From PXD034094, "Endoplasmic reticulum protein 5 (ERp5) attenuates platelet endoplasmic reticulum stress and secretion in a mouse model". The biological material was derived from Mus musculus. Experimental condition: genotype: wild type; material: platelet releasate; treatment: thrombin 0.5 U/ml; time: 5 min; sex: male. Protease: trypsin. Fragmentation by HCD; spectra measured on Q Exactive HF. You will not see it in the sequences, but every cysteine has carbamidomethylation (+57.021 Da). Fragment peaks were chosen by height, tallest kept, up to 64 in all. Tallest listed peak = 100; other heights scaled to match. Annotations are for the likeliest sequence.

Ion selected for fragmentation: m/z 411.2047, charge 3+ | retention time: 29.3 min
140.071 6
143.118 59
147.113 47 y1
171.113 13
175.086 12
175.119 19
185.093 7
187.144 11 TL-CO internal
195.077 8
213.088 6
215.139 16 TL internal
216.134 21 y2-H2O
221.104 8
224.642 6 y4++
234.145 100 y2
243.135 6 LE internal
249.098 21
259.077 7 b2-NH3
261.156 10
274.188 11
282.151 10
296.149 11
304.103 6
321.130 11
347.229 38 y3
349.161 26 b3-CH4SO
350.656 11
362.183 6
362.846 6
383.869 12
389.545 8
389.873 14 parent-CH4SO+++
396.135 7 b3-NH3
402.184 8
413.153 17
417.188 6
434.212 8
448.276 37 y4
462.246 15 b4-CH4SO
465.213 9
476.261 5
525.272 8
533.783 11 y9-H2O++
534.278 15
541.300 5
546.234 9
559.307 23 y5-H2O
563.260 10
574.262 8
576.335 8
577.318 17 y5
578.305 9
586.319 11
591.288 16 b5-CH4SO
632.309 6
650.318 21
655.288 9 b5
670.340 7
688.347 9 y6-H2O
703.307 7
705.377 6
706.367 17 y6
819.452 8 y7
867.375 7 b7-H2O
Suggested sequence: M(+15.99)QHLEQ(+0.98)TLSK
Probability: 0.90
Alternative assignments: MQH(+15.99)LEQ(+0.98)TLSK (prob. 0.05)
The doubt is over which residue is modified.
Modified residues: oxidation on M1 and deamidation on Q6
Chemical formula: C51H86N14O19S
Explained intensity: 51%
Backbone bonds with an ion: 7 of 9
Observed mass: 1230.592 Da
Residues whose order the peaks leave open: M1-H3